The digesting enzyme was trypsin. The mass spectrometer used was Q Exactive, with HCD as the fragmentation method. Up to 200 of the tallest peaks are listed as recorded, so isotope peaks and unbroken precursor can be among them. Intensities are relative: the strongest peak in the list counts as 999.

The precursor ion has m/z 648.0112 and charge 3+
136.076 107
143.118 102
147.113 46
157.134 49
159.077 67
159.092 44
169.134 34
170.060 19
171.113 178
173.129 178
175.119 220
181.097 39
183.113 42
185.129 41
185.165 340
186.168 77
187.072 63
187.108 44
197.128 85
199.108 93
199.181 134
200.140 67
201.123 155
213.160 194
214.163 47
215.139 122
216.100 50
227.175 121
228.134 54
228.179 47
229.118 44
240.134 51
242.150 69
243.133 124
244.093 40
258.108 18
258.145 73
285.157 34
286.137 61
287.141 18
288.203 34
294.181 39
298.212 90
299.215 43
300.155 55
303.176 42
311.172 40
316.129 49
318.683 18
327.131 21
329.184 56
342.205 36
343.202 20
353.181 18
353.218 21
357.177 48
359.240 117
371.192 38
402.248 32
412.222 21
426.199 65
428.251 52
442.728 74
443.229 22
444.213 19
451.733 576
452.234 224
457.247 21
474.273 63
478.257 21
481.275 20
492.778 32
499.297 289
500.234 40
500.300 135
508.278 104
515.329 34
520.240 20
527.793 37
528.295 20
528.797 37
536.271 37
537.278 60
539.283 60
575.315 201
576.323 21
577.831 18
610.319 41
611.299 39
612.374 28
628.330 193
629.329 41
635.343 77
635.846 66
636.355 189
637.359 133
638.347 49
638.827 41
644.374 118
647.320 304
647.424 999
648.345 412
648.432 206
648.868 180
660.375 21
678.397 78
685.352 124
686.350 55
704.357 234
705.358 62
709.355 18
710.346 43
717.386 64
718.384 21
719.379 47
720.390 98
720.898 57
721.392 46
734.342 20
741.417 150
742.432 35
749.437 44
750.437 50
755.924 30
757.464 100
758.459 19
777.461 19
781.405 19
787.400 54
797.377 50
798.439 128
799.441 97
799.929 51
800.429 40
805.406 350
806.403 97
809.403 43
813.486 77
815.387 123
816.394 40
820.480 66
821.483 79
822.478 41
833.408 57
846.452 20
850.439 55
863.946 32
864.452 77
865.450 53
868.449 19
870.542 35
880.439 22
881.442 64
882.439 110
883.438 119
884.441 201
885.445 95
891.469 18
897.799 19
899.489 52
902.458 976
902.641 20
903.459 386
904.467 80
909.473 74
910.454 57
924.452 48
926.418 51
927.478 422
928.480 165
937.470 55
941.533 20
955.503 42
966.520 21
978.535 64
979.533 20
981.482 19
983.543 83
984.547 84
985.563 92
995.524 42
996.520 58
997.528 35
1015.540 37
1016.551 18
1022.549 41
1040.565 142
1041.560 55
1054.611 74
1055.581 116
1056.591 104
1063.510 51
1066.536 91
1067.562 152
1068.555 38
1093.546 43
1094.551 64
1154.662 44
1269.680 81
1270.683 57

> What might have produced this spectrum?
DALKAEGLELPTETDALR (confidence 0.99)

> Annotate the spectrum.
175.119 [y1+], 288.203 [y2+], 359.240 [y3+], 575.315 [y5+], 704.357 [y6+], 805.406 [y7+], 902.458 [y8+], 451.733 [y8++], 1015.540 [y9+], 508.278 [y9++], 187.072 [b2+], 300.155 [b3+], 428.251 [b4+], 628.330 [b6+], 685.352 [b7+], 798.439 [b8+], 927.478 [b9+], 1040.565 [b10+], 787.400 [y7-H2O+], 442.728 [y8-H2O++], 481.275 [b5-H2O+], 610.319 [b6-H2O+], 611.299 [b6-NH3+], 781.405 [b8-NH3+], 909.473 [b9-H2O+], 910.454 [b9-NH3+], 1022.549 [b10-H2O+], 159.077 [a2+], 899.489 [a9+], 143.118 [internal GL-CO], 157.134 [internal AL-CO], 171.113 [internal GL], 181.097 [internal PT-H2O], 185.129 [internal AL], 199.108 [internal PT], 200.140 [internal KA], 215.139 [internal LE-CO], 243.133 [internal LE], 258.108 [internal AEG], 311.172 [internal KAE-H2O], 329.184 [internal KAE], 371.192 [internal AEGL], 443.229 [y8-H2O++ isotope], 452.234 [y8++ isotope], 576.323 [y5+ isotope], 629.329 [b6+ isotope], 686.350 [b7+ isotope], 705.358 [y6+ isotope], 799.441 [b8+ isotope], 806.403 [y7+ isotope], 903.459 [y8+ isotope], 904.467 [y8+ 2nd isotope], 928.480 [b9+ isotope], 1016.551 [y9+ isotope], 1041.560 [b10+ isotope]
Probable second peptide in the scan: VLESAGIDVAYAIHPVAGR, 3+, precursor 646.69. Ions: 213.160 [b2+], 303.176 [y3+], 342.205 [b3+], 402.248 [y4+], 499.297 [y5+], 636.355 [y6+], 749.437 [y7+], 820.480 [y8+], 955.503 [b10+], 983.543 [y9+]